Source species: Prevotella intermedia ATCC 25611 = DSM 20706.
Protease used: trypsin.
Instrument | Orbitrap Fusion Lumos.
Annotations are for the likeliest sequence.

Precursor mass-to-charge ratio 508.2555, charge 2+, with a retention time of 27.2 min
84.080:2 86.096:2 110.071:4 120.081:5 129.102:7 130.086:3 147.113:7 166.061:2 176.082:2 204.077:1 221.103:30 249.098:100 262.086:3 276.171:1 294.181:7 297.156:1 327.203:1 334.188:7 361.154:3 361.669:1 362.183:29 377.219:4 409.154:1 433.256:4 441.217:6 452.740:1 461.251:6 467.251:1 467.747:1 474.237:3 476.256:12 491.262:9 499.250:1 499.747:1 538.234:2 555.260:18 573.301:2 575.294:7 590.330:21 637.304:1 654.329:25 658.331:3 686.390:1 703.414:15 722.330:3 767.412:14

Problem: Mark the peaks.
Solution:
mz,ion
147.113,y1
294.181,y2
441.217,y3
555.260,y4
654.329,y5
767.412,y6
452.740,y7(2+)
249.098,b2
362.183,b3
461.251,b4
575.294,b5
722.330,b6
361.669,b6(2+)
129.102,y1-H2O
130.086,y1-NH3
276.171,y2-H2O
377.219,y3-CH4SO
491.262,y4-CH4SO
538.234,y4-NH3
590.330,y5-CH4SO
637.304,y5-NH3
703.414,y6-CH4SO
658.331,b6-CH4SO
221.103,a2
334.188,a3
433.256,a4
476.256,prec-CH4SO(2+)
499.250,prec-H2O(2+)
499.747,prec-NH3(2+)
262.086,int(NM(ox))
327.203,int(IVN)
361.154,int(VNM(ox))
409.154,int(NM(ox)F)
474.237,int(IVNM(ox))
84.080,Imm-K-NH3
86.096,Imm-L/I
110.071,Imm-H
120.081,Imm-F

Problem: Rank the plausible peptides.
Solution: (pyro)-QHIVNM(ox)FK (0.99)